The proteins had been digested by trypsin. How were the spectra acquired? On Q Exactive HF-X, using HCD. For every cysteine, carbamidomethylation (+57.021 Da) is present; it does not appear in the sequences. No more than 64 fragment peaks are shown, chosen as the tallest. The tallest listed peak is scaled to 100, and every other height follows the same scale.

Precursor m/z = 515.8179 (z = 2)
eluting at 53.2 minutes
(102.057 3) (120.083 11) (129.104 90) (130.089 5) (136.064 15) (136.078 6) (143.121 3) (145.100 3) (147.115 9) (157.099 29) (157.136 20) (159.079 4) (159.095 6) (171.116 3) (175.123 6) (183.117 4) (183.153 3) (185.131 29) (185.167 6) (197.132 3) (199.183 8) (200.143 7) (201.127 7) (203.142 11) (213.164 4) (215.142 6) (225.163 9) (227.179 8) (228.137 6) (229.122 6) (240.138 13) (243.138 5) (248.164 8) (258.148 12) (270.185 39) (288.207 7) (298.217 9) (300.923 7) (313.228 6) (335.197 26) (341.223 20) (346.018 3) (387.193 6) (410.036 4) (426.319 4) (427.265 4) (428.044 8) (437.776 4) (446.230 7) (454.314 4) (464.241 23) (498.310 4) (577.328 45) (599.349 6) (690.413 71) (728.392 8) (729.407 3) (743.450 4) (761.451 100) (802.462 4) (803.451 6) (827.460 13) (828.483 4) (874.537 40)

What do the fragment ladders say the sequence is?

The precursor, m/z 515.8179 with charge state 2+, has neutral mass 1029.621 Da.

Beginning at water plus a proton (19.018), read the y ions from the C-terminus:
y1 147.115: +128.097 = K
y2 248.164: +101.049 = T
y3 335.197: +87.033 = S
y4 464.241: +129.044 = E
y5 577.328: +113.087 = L/I
y6 690.413: +113.085 = L/I
y7 761.451: +71.038 = A
y8 874.537: +113.086 = L/I
What remains between the final y ion and the whole peptide (MH+)? 156.09 = maybe R, or G + V; order not shown

From the N-terminus, the b series, with one proton (1.007) as its origin:
b 157.099: +156.092 = maybe R, or G + V; order not shown
b 270.185: +113.086 = L/I
b 341.223: +71.038 = A

Putting the steps together: (156.092 Da)LALLESTK. This is not a full sequence. Any L could be I.

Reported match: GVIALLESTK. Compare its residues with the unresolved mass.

GV weighs 156.090, for the gap of 156.092.
The whole peptide comes to 1029.607 Da, against 1029.621 measured.

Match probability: 0.99
Marked peaks:
immonium E: 102.057
a2: 129.104
y1-NH3: 130.089
y1: 147.115
b2: 157.099
IA-CO internal: 157.136
IA internal: 185.131
VI-CO internal: 185.167
LL-CO internal: 199.183
VI internal: 213.164
LE-CO internal: 215.142
LL internal: 227.179
LE internal: 243.138
y2: 248.164
b3: 270.185
IAL internal: 298.217
a4: 313.228
y3: 335.197
b4: 341.223
ALLE internal: 427.265
y8++: 437.776
y4-H2O: 446.230
y4: 464.241
y5: 577.328
y6: 690.413
y7: 761.451
y8: 874.537